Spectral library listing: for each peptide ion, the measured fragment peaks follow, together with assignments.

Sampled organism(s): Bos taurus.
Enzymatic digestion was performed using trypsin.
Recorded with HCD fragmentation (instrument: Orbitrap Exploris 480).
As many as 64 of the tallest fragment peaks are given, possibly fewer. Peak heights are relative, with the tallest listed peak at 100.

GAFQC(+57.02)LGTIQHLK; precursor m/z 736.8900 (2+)
m_z:1203.574; i:4
m_z:1197.644; i:5; assignment:y10
m_z:1180.616; i:12; assignment:y10-NH3
m_z:1069.582; i:39; assignment:y9
m_z:1052.561; i:6; assignment:y9-NH3
m_z:1051.570; i:4; assignment:y9-H2O
m_z:1034.520; i:2
m_z:923.477; i:6
m_z:921.426; i:2
m_z:909.552; i:29; assignment:y8
m_z:810.393; i:5
m_z:796.468; i:51; assignment:y7
m_z:778.457; i:5; assignment:y7-H2O
m_z:763.447; i:4
m_z:739.446; i:8; assignment:y6
m_z:673.359; i:2
m_z:655.337; i:5
m_z:651.357; i:10
m_z:650.363; i:12
m_z:638.399; i:8; assignment:y5
m_z:622.370; i:3
m_z:590.815; i:10; assignment:y10-NH3++
m_z:590.319; i:8; assignment:y10-H2O++
m_z:564.223; i:4; assignment:b5
m_z:537.278; i:7
m_z:525.314; i:11; assignment:y4
m_z:508.287; i:6; assignment:y4-NH3
m_z:507.304; i:5; assignment:y4-H2O
m_z:442.175; i:4
m_z:436.164; i:6; assignment:internal FQC(+57.02)
m_z:404.193; i:6; assignment:b4
m_z:402.181; i:3; assignment:internal QC(+57.02)L
m_z:397.256; i:19; assignment:y3
m_z:385.154; i:2
m_z:379.208; i:5; assignment:internal IQH
m_z:345.156; i:3
m_z:331.143; i:2; assignment:internal C(+57.02)LG
m_z:311.171; i:2
m_z:293.161; i:10
m_z:289.096; i:8; assignment:internal QC(+57.02)
m_z:276.134; i:42; assignment:b3
m_z:272.070; i:4
m_z:266.125; i:2; assignment:internal QH
m_z:260.197; i:7; assignment:y2
m_z:251.150; i:8; assignment:internal HL
m_z:249.098; i:2
m_z:246.127; i:3
m_z:242.186; i:5; assignment:y2-H2O
m_z:242.150; i:3; assignment:internal IQ
m_z:231.113; i:5
m_z:223.155; i:3; assignment:internal HL-CO
m_z:191.118; i:4
m_z:175.119; i:3
m_z:165.102; i:16
m_z:147.113; i:9; assignment:y1
m_z:146.092; i:3
m_z:143.118; i:6
m_z:136.076; i:5
m_z:133.043; i:3; assignment:immonium C(cam)
m_z:130.086; i:5; assignment:y1-NH3
m_z:129.102; i:9; assignment:y1-H2O
m_z:129.066; i:5; assignment:b2
m_z:120.081; i:100; assignment:immonium F
m_z:110.071; i:11; assignment:immonium H
Certainty: 0.99

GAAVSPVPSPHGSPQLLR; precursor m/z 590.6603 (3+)
m_z:1188.650; i:43; assignment:y11
m_z:1068.543; i:17
m_z:1035.485; i:17
m_z:1007.491; i:30
m_z:1004.564; i:20; assignment:y9
m_z:997.507; i:34
m_z:888.418; i:58
m_z:884.423; i:100
m_z:872.503; i:11
m_z:867.395; i:14
m_z:860.422; i:23
m_z:783.376; i:26
m_z:770.451; i:21; assignment:y7
m_z:756.328; i:12
m_z:736.405; i:19; assignment:y14++
m_z:692.896; i:36
m_z:692.396; i:24
m_z:663.306; i:25
m_z:655.321; i:11
m_z:594.828; i:68; assignment:y11++
m_z:584.984; i:19; assignment:precursor-NH3+++
m_z:584.649; i:14
m_z:582.785; i:21
m_z:582.291; i:19
m_z:569.281; i:28
m_z:551.295; i:16
m_z:541.273; i:14
m_z:534.776; i:33
m_z:509.686; i:14
m_z:502.785; i:36; assignment:y9++
m_z:499.257; i:24
m_z:459.251; i:12
m_z:454.259; i:14; assignment:y8++
m_z:386.177; i:21
m_z:298.176; i:20
m_z:294.181; i:27; assignment:internal PVP
m_z:279.133; i:11
m_z:277.155; i:14
m_z:271.175; i:13; assignment:y2-NH3
m_z:270.181; i:12
m_z:258.144; i:11; assignment:internal AVS
m_z:234.124; i:12
m_z:215.139; i:33
m_z:201.123; i:41
m_z:200.103; i:48; assignment:b3
m_z:197.128; i:31
m_z:187.108; i:17
m_z:185.092; i:58
m_z:175.119; i:36; assignment:y1
m_z:173.128; i:20
m_z:169.133; i:20
m_z:159.092; i:41
m_z:157.133; i:12
m_z:157.097; i:16
m_z:155.082; i:20
m_z:147.113; i:62
m_z:143.118; i:21
m_z:136.076; i:52
m_z:130.086; i:38
m_z:129.102; i:75
m_z:129.066; i:30; assignment:b2
m_z:120.081; i:91
m_z:114.055; i:11
m_z:110.071; i:30; assignment:immonium H
Certainty: 0.99

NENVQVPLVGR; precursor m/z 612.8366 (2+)
m_z:1121.599; i:11
m_z:1120.612; i:8
m_z:1089.489; i:7
m_z:1055.573; i:10
m_z:1028.563; i:10
m_z:981.583; i:44; assignment:y9
m_z:969.562; i:24
m_z:867.541; i:31; assignment:y8
m_z:816.347; i:26
m_z:778.456; i:9
m_z:768.473; i:75; assignment:y7
m_z:759.804; i:38
m_z:751.435; i:14
m_z:751.284; i:10
m_z:750.798; i:12
m_z:737.808; i:9
m_z:727.433; i:10
m_z:702.291; i:19
m_z:680.788; i:11
m_z:671.384; i:11
m_z:652.287; i:11
m_z:644.777; i:28
m_z:640.414; i:48; assignment:y6
m_z:636.268; i:9
m_z:635.772; i:7
m_z:631.252; i:8
m_z:600.346; i:15
m_z:585.371; i:11
m_z:563.312; i:8
m_z:541.345; i:100; assignment:y5
m_z:524.315; i:11; assignment:y5-NH3
m_z:485.284; i:8
m_z:457.204; i:15; assignment:b4
m_z:358.135; i:30; assignment:b3
m_z:341.109; i:8; assignment:b3-NH3
m_z:285.135; i:7
m_z:278.113; i:9
m_z:272.172; i:10
m_z:244.093; i:54; assignment:b2
m_z:240.134; i:10
m_z:232.140; i:13; assignment:y2
m_z:230.113; i:17
m_z:228.134; i:8
m_z:226.082; i:14; assignment:b2-H2O
m_z:216.098; i:22; assignment:a2
m_z:213.160; i:8
m_z:199.108; i:8
m_z:199.071; i:8
m_z:197.128; i:9
m_z:186.124; i:15
m_z:185.165; i:42
m_z:175.119; i:18; assignment:y1
m_z:171.113; i:14
m_z:169.133; i:9
m_z:159.076; i:56
m_z:147.113; i:10
m_z:143.118; i:23
m_z:136.076; i:33
m_z:130.086; i:7
m_z:129.102; i:48
m_z:127.050; i:8
m_z:120.081; i:24
m_z:115.087; i:8
m_z:110.071; i:27
Certainty: 0.99

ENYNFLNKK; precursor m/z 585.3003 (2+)
m_z:1051.520; i:5
m_z:926.511; i:12; assignment:y7
m_z:763.445; i:16; assignment:y6
m_z:746.418; i:7; assignment:y6-NH3
m_z:650.256; i:4; assignment:b5-H2O
m_z:649.403; i:15; assignment:y5
m_z:576.294; i:8; assignment:precursor-H2O++
m_z:567.350; i:8
m_z:524.308; i:5
m_z:512.310; i:4
m_z:503.188; i:4; assignment:b4-H2O
m_z:502.334; i:10; assignment:y4
m_z:484.313; i:8
m_z:472.276; i:4
m_z:463.759; i:4; assignment:y7++
m_z:458.165; i:3
m_z:454.265; i:89
m_z:441.140; i:5
m_z:436.254; i:7
m_z:426.270; i:100
m_z:425.182; i:3; assignment:internal YNF
m_z:408.261; i:3
m_z:389.250; i:10; assignment:y3
m_z:389.145; i:3; assignment:b3-H2O
m_z:385.244; i:29
m_z:382.245; i:27
m_z:381.212; i:3
m_z:375.202; i:4; assignment:internal NFL
m_z:372.222; i:4; assignment:y3-NH3
m_z:355.197; i:3
m_z:353.218; i:7
m_z:344.124; i:4
m_z:341.181; i:23
m_z:313.187; i:6
m_z:312.191; i:7
m_z:301.186; i:3
m_z:284.160; i:3
m_z:278.113; i:8
m_z:275.207; i:7; assignment:y2
m_z:266.150; i:7
m_z:254.149; i:11
m_z:250.119; i:4
m_z:244.092; i:13; assignment:b2
m_z:243.145; i:6
m_z:227.066; i:3; assignment:b2-NH3
m_z:226.155; i:12
m_z:226.118; i:6
m_z:226.082; i:14; assignment:b2-H2O
m_z:222.123; i:3
m_z:216.098; i:4; assignment:a2
m_z:209.055; i:3
m_z:201.123; i:5
m_z:199.071; i:7
m_z:183.112; i:6
m_z:181.060; i:5
m_z:175.119; i:3
m_z:173.128; i:18
m_z:158.092; i:5
m_z:157.060; i:3
m_z:147.113; i:9; assignment:y1
m_z:136.075; i:39; assignment:immonium Y
m_z:130.086; i:5; assignment:y1-NH3
m_z:129.102; i:18; assignment:y1-H2O
m_z:120.081; i:9; assignment:immonium F
Certainty: 0.99